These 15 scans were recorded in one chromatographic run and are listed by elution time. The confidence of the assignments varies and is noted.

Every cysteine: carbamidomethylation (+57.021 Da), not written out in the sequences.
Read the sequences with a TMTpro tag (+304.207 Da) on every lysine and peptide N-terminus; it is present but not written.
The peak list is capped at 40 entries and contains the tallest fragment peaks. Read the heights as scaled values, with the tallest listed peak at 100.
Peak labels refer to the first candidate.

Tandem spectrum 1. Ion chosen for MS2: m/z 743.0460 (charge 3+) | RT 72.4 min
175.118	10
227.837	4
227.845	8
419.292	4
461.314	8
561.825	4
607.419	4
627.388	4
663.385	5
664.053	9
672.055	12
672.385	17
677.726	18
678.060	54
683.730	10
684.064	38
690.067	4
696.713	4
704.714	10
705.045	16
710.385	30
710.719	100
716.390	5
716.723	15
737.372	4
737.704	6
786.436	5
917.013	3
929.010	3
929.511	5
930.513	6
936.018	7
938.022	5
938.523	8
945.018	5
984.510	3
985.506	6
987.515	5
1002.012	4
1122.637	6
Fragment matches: 175.118 -> y1, 607.419 -> y2, 1122.637 -> y7, 561.825 -> y7^2, 461.314 -> b1, 627.388 -> b3-H3PO4, 710.385 -> precursor-H3PO4^3, 737.372 -> precursor-NH3^3, 737.704 -> precursor-NH3^3 isotope
Top candidate: RPS(ph)GRS(ph)PTSTEKR
P(correct): 0.85
Formula: C74[13C]14H155N25[15N]4O33P2
Source protein: Pleckstrin homology domain-containing family G member 3 (PLEKHG3, A1L390)
Residues: 483-495

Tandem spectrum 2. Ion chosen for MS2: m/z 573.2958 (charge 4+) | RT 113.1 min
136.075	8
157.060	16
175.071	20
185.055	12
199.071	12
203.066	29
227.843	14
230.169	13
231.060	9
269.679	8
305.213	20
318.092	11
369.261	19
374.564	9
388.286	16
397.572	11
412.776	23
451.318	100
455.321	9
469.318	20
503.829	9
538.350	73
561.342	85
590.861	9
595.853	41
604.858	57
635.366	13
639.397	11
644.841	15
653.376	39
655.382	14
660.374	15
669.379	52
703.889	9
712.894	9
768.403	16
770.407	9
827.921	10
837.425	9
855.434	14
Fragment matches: 451.318 -> y1, 538.350 -> y2, 269.679 -> y2^2, 653.376 -> y3, 768.403 -> y4, 855.434 -> y5, 369.261 -> b1^2, 412.776 -> b2^2, 469.318 -> b3^2, 635.366 -> y3-H2O, 837.425 -> y5-H2O, 503.829 -> b4-H3PO4^2, 561.342 -> b5-H3PO4^2, 604.858 -> b6-H3PO4^2, 644.841 -> b6-H2O^2, 669.379 -> b7-H3PO4^2, 712.894 -> b8-H3PO4^2, 770.407 -> b9-H3PO4^2, 827.921 -> b10-H3PO4^2, 175.071 -> internal-DS-CO, 185.055 -> internal-DS-H2O, 203.066 -> internal-DS, 231.060 -> internal-DD, 318.092 -> internal-SDD, 305.213 -> cleaved tag
Top candidate: KSLS(ph)DSESDDSK
P(correct): 0.95
Formula: C74[13C]21H160N17[15N]6O38P
Source protein: Chromobox protein homolog 3 (CBX3, Q13185)
Residues: 92-103

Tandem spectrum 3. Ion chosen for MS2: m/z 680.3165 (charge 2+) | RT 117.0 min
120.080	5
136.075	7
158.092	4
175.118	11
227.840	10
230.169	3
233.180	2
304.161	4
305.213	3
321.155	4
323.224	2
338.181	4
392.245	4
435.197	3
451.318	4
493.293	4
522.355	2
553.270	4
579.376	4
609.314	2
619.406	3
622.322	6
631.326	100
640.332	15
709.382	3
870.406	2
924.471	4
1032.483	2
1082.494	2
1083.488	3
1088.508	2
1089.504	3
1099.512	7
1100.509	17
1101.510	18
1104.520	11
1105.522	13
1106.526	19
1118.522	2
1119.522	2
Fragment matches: 175.118 -> y1, 338.181 -> y2, 553.270 -> y4, 392.245 -> b1, 493.293 -> b2, 158.092 -> y1-NH3, 321.155 -> y2-NH3, 435.197 -> y3-NH3, 870.406 -> y7-H3PO4, 709.382 -> b4-H3PO4, 924.471 -> b6-H3PO4, 631.326 -> precursor-H3PO4^2, 120.080 -> Imm-F, 136.075 -> Imm-Y, 305.213 -> cleaved tag
Top candidate: STFS(ph)TNYR
P(correct): 0.98
Formula: C50[13C]7H88N13[15N]2O21P
Source protein: Keratin, type I cytoskeletal 18 (KRT18, P05783)
Residues: 7-14

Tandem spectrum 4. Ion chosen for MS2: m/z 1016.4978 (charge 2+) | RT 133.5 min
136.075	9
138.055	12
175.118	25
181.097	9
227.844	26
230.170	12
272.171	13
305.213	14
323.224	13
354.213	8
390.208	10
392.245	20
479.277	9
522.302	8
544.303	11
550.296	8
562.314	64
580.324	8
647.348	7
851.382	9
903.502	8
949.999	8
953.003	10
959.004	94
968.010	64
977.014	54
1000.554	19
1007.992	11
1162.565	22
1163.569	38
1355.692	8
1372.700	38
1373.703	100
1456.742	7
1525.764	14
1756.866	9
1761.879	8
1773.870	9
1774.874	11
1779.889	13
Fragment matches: 175.118 -> y1, 390.208 -> y3, 851.382 -> y8, 1162.565 -> y11, 1372.700 -> y13, 392.245 -> b1, 479.277 -> b2, 562.314 -> b3-H3PO4, 1007.992 -> precursor-NH3^2, 305.213 -> cleaved tag
Top candidate: SST(ph)PLPTISSSAENTR
P(correct): 0.98
Formula: C75[13C]7H140N21[15N]2O34P
Source protein: Lamina-associated polypeptide 2, isoform alpha (TMPO, P42166)
Residues: 158-173

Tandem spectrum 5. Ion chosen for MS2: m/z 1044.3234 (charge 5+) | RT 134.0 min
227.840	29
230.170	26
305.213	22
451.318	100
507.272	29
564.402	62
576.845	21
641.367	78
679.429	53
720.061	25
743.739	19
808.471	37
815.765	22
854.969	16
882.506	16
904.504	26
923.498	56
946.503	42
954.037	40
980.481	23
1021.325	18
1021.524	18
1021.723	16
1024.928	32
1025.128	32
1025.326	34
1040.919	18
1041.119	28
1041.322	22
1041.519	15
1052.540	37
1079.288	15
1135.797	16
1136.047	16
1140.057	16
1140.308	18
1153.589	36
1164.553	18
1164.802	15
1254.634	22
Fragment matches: 451.318 -> y1, 564.402 -> y2, 679.429 -> y3, 808.471 -> y4, 923.498 -> y5, 1052.540 -> y6, 1153.589 -> y7, 1254.634 -> y8, 507.272 -> b2, 576.845 -> b6^2, 641.367 -> b7^2, 854.969 -> b11^2, 904.504 -> b12^2, 954.037 -> b13^2, 720.061 -> b15^3, 743.739 -> b16^3, 815.765 -> b18^3, 1040.919 -> precursor-NH3^5, 305.213 -> cleaved tag, 1041.119 -> precursor-NH3^5 isotope, 1041.322 -> precursor-NH3^5 2nd isotope, 1041.519 -> precursor-NH3^5 3rd isotope
Top candidate: SDGGVKEPQTTVVHNATDGIKGSTES(ph)CNTTTEDEDLK
P(correct): 0.25
Close rivals: SDGGVKEPQTTVVHNATDGIKGS(ph)TESCNTTTEDEDLK - 0.25; SDGGVKEPQTTVVHNAT(ph)DGIKGSTESCNTTTEDEDLK - 0.15; SDGGVKEPQTTVVHNATDGIKGST(ph)ESCNTTTEDEDLK - 0.15
These differ only in where the modification sits.
Source protein: Isoform 3 of Calcium/calmodulin-dependent protein kinase type II subunit gamma (CAMK2G, Q13555-3)
Residues: 325-361

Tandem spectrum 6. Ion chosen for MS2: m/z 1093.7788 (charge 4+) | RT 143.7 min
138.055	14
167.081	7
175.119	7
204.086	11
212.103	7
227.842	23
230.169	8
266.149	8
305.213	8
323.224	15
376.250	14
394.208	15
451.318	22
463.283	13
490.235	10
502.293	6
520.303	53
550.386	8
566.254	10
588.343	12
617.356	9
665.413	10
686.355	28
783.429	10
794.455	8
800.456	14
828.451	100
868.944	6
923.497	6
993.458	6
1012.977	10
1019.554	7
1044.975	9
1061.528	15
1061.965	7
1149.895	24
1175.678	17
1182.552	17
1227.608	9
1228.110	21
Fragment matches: 175.119 -> y1, 490.235 -> y6, 686.355 -> y8, 1175.678 -> y10, 588.343 -> y10^2, 868.944 -> y16^2, 1227.608 -> y22^2, 376.250 -> b1, 463.283 -> b2, 520.303 -> b3, 617.356 -> b4, 828.451 -> b6, 502.293 -> b3-H2O, 800.456 -> a6, 212.103 -> internal-PN, 266.149 -> internal-PPA, 394.208 -> internal-PPAQ, 566.254 -> internal-PPAQGD, 305.213 -> cleaved tag, 1228.110 -> y22^2 isotope
Top candidate: ASGPPNPPAQGDGTSLS(ph)PNYTLESTSGNDGKPVSGGGGR
P(correct): 0.65
Close rivals: ASGPPNPPAQGDGTS(ph)LSPNYTLESTSGNDGKPVSGGGGR - 0.15; ASGPPNPPAQGDGT(ph)SLSPNYTLESTSGNDGKPVSGGGGR - 0.10
These differ only in where the modification sits.
Source protein: Transcriptional activator MN1 (MN1, Q10571)
Residues: 903-941

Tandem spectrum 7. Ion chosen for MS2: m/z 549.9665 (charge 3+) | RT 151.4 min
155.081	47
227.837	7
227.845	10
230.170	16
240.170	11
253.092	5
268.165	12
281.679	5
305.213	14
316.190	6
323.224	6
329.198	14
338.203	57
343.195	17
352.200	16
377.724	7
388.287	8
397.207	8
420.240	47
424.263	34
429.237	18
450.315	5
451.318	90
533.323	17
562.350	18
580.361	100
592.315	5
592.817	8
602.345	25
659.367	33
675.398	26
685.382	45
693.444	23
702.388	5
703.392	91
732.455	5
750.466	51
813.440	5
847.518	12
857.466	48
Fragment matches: 451.318 -> y1, 580.361 -> y2, 693.444 -> y3, 750.466 -> y4, 847.518 -> y5, 424.263 -> y5^2, 420.240 -> b1, 533.323 -> b2, 562.350 -> y2-H2O, 281.679 -> y2-H2O^2, 732.455 -> y4-H2O, 602.345 -> b3-H3PO4, 703.392 -> b4-H3PO4, 857.466 -> b6-H3PO4, 155.081 -> internal-PG, 268.165 -> internal-PGL, 397.207 -> internal-PGLE, 305.213 -> cleaved tag
Top candidate: DLS(ph)TPGLEK
P(correct): 0.75
Close rivals: DLST(ph)PGLEK - 0.25
These differ only in where the modification sits.
Source protein: Microtubule-associated protein 1B (MAP1B, P46821)
Residues: 1850-1858

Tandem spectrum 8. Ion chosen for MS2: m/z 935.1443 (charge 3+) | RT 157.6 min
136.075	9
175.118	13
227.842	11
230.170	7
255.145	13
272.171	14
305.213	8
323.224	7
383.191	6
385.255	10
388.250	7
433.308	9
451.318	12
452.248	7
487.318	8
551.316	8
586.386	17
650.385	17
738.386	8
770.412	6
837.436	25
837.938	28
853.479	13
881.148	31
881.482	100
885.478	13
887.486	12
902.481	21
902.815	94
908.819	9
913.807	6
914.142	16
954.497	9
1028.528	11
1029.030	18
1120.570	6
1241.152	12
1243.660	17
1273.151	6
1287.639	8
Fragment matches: 175.118 -> y1, 272.171 -> y2, 385.255 -> y3, 770.412 -> y6, 452.248 -> b1, 551.316 -> b2, 650.385 -> b3, 885.478 -> b14^2, 255.145 -> y2-NH3, 837.436 -> y15-H3PO4^2, 1028.528 -> y19-H3PO4^2, 487.318 -> b2-CH4SO, 586.386 -> b3-CH4SO, 902.481 -> precursor-H3PO4^3, 913.807 -> precursor-CH4SO^3, 383.191 -> internal-PGLD, 305.213 -> cleaved tag, 837.938 -> y15-H3PO4^2 isotope, 914.142 -> precursor-CH4SO^3 isotope, 1029.030 -> y19-H3PO4^2 isotope
Top candidate: M(ox)VVPGLDGAQIPRDPS(ph)QQELPR
P(correct): 0.90
Formula: C111[13C]7H197N32[15N]2O40PS
Source protein: Fatty acid synthase (FASN, P49327)
Residues: 1159-1180

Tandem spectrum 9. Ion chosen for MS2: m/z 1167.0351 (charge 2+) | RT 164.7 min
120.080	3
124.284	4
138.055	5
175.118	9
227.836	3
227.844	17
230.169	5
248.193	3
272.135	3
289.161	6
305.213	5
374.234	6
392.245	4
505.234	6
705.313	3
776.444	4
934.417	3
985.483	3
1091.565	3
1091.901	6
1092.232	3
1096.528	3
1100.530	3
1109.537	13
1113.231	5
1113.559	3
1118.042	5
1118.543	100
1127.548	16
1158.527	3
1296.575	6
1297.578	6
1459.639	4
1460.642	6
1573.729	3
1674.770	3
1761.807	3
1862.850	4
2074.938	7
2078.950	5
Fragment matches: 175.118 -> y1, 289.161 -> y2, 505.234 -> y4, 705.313 -> y6, 934.417 -> y8, 1296.575 -> y11, 1459.639 -> y12, 392.245 -> b1, 272.135 -> y2-NH3, 776.444 -> b5-H3PO4, 1118.042 -> precursor-H3PO4^2, 120.080 -> Imm-F, 305.213 -> cleaved tag, 1297.578 -> y11 isotope, 1460.642 -> y12 isotope
Top candidate: STS(ph)TLYSQFQTAESENR
P(correct): 0.45
Close rivals: STST(ph)LYSQFQTAESENR - 0.25; ST(ph)STLYSQFQTAESENR - 0.15; S(ph)TSTLYSQFQTAESENR - 0.15
These differ only in where the modification sits.
Source protein: Myotubularin-related protein 5 (SBF1, O95248)
Residues: 1747-1763

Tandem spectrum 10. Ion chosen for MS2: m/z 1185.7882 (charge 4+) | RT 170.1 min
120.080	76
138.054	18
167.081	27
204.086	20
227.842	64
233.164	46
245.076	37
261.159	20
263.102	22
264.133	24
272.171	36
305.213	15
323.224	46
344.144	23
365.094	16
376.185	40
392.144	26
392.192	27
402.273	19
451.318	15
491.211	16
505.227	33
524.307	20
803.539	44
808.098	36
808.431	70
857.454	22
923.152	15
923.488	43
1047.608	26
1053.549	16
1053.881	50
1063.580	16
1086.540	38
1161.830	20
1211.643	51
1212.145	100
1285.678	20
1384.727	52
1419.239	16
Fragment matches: 272.171 -> y2, 803.539 -> y4, 402.273 -> y4^2, 1047.608 -> y6, 524.307 -> y6^2, 120.080 -> Imm-F, 305.213 -> cleaved tag
Top candidate: IFDEVM(ox)GCFSDS(ph)PPQS(ph)PTFPEAGHTSLYDEDKVPR
P(correct): 0.15
Close rivals: IFDEVM(ox)GCFSDS(ph)PPQSPTFPEAGHTS(ph)LYDEDKVPR - 0.05; IFDEVM(ox)GCFS(ph)DS(ph)PPQSPTFPEAGHTSLYDEDKVPR - 0.05; IFDEVM(ox)GCFSDSPPQS(ph)PTFPEAGHTS(ph)LYDEDKVPR - 0.05
These differ only in where the modification sits.

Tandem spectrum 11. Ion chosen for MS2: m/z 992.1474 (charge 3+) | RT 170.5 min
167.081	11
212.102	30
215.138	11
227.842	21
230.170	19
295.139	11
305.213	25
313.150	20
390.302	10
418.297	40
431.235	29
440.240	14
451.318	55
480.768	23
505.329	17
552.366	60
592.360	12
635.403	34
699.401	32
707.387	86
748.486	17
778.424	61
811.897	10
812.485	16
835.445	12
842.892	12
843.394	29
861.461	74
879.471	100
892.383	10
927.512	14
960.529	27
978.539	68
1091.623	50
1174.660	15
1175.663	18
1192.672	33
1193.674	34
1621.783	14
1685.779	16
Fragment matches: 451.318 -> y1, 552.366 -> y2, 699.401 -> y3, 812.485 -> y4, 927.512 -> y5, 418.297 -> b1, 505.329 -> b2, 592.360 -> b3, 707.387 -> b4, 778.424 -> b5, 879.471 -> b6, 978.539 -> b7, 1091.623 -> b8, 1192.672 -> b9, 635.403 -> y3-CH4SO, 748.486 -> y4-CH4SO, 842.892 -> y12-H3PO4^2, 861.461 -> b6-H2O, 960.529 -> b7-H2O, 1174.660 -> b9-H2O, 390.302 -> a1, 212.102 -> internal-PN, 215.138 -> internal-LT, 295.139 -> internal-TPN-H2O, 313.150 -> internal-TPN, 305.213 -> cleaved tag, 1175.663 -> b9-H2O isotope, 1193.674 -> b9 isotope
Top candidate: LSSDATVLTPNTES(ph)SCDLM(ox)TK
P(correct): 0.45
Close rivals: LSSDATVLTPNTESS(ph)CDLM(ox)TK - 0.35; LSSDATVLTPNT(ph)ESSCDLM(ox)TK - 0.15
These differ only in where the modification sits.
Source protein: AP-1 complex-associated regulatory protein (AP1AR, Q63HQ0)
Residues: 173-193

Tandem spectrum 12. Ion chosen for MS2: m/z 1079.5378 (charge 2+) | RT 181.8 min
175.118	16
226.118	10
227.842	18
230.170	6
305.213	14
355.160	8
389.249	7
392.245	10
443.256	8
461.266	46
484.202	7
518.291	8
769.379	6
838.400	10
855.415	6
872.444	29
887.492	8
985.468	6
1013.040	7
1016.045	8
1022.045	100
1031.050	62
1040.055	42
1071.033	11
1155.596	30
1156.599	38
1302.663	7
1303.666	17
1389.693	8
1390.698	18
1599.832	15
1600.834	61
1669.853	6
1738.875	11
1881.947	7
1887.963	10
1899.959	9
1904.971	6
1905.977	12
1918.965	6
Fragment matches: 175.118 -> y1, 389.249 -> y3, 518.291 -> y4, 872.444 -> y7, 1155.596 -> y10, 1302.663 -> y11, 1389.693 -> y12, 1599.832 -> y14, 392.245 -> b1, 769.379 -> b4, 855.415 -> y7-NH3, 461.266 -> b2-H3PO4, 838.400 -> b5-H2O, 985.468 -> b6-H2O, 1071.033 -> precursor-NH3^2, 355.160 -> internal-PQE, 484.202 -> internal-PQEE, 305.213 -> cleaved tag, 1156.599 -> y10 isotope
Top candidate: SS(ph)PLSFPSVPQEETLR
P(correct): 0.99
Formula: C86[13C]7H150N21[15N]2O33P
Source protein: Zinc finger protein 777 (ZNF777, Q9ULD5)
Residues: 6-21

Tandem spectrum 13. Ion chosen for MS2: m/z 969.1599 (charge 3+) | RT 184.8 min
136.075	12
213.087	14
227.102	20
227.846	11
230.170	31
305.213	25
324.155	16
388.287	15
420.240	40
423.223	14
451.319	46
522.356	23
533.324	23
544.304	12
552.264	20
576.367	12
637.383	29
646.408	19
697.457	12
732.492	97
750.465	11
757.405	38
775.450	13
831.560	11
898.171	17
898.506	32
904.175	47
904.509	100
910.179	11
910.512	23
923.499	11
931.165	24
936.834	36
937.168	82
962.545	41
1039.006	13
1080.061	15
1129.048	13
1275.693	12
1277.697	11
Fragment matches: 451.319 -> y1, 522.356 -> y2, 732.492 -> y4, 831.560 -> y5, 420.240 -> b1, 533.324 -> b2, 646.408 -> b3, 775.450 -> b4, 305.213 -> cleaved tag
Top candidate: DLLES(ph)S(ph)SDSDEKVPLAK
P(correct): 0.25
Close rivals: DLLES(ph)SS(ph)DSDEKVPLAK - 0.20; DLLES(ph)SSDS(ph)DEKVPLAK - 0.20; DLLESS(ph)SDS(ph)DEKVPLAK - 0.15
These differ only in where the modification sits.

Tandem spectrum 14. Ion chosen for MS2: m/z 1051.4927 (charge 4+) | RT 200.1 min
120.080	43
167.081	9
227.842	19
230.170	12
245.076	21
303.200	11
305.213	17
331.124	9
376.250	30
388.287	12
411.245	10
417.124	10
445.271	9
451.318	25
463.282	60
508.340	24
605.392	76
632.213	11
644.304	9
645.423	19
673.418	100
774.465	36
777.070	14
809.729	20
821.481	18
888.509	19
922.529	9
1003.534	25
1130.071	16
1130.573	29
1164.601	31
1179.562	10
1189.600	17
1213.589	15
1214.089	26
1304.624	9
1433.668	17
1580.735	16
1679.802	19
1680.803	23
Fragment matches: 451.318 -> y1, 508.340 -> y2, 605.392 -> y3, 303.200 -> y3^2, 376.250 -> b1, 463.282 -> b2, 673.418 -> b4, 774.465 -> b5, 888.509 -> b6, 1003.534 -> b7, 1189.600 -> b9, 1304.624 -> b10, 1433.668 -> b11, 1580.735 -> b12, 1679.802 -> b13, 821.481 -> y5-H3PO4, 411.245 -> y5-H3PO4^2, 922.529 -> y6-H3PO4, 1213.589 -> y16-H3PO4^2, 445.271 -> b2-H2O, 645.423 -> a4, 245.076 -> internal-ED, 331.124 -> internal-TND, 417.124 -> internal-DGED, 120.080 -> Imm-F, 305.213 -> cleaved tag, 1214.089 -> y16-H3PO4^2 isotope, 1680.803 -> b13 isotope
Top candidate: ASPITNDGEDEFVPS(ph)DGLDKDEYTFS(ph)PGK
P(correct): 0.90
Close rivals: ASPITNDGEDEFVPSDGLDKDEY(ph)TFS(ph)PGK - 0.05
These differ only in where the modification sits.
Formula: C160[13C]21H277N35[15N]6O68P2
Source protein: DNA topoisomerase 2-beta (TOP2B, Q02880)
Residues: 1399-1427

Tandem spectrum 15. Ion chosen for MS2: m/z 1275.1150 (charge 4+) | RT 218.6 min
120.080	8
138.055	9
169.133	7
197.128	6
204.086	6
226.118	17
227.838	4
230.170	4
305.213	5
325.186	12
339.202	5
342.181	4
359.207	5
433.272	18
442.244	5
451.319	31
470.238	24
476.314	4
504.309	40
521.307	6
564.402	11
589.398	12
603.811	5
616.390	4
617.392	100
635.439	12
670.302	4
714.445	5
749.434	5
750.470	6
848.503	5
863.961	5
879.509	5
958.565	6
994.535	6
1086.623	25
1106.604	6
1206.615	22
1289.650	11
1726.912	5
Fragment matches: 451.319 -> y1, 564.402 -> y2, 635.439 -> y3, 750.470 -> y4, 879.509 -> y5, 994.535 -> y6, 1206.615 -> y8, 603.811 -> y8^2, 433.272 -> b1, 504.309 -> b2, 617.392 -> b3, 714.445 -> b4, 958.565 -> b6, 1086.623 -> b7, 1289.650 -> y9-H3PO4, 1726.912 -> y13-H3PO4, 863.961 -> y13-H3PO4^2, 476.314 -> a2, 589.398 -> a3, 169.133 -> internal-PV-CO, 197.128 -> internal-PV, 226.118 -> internal-QP, 325.186 -> internal-PVQ, 339.202 -> internal-PQI, 342.181 -> internal-PPF, 470.238 -> internal-PPFQ, 670.302 -> internal-PQITDD, 120.080 -> Imm-F, 305.213 -> cleaved tag
Top candidate: QALPPFQPQITDDYGLDNFDTQFTSEPVQLT(ph)PDDEDAIK
P(correct): 0.90
Formula: C212[13C]14H341N48[15N]4O79P
Source protein: Protein kinase C zeta type (PRKCZ, Q05513)
Residues: 530-568

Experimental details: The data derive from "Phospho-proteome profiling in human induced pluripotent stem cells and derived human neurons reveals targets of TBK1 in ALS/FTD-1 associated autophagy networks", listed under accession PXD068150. Biological source: Homo sapiens. The sample: method: TMTpro 18-plex, Orbitrap HCD MS2. Digestion: trypsin. Tandem mass spectra were obtained by HCD.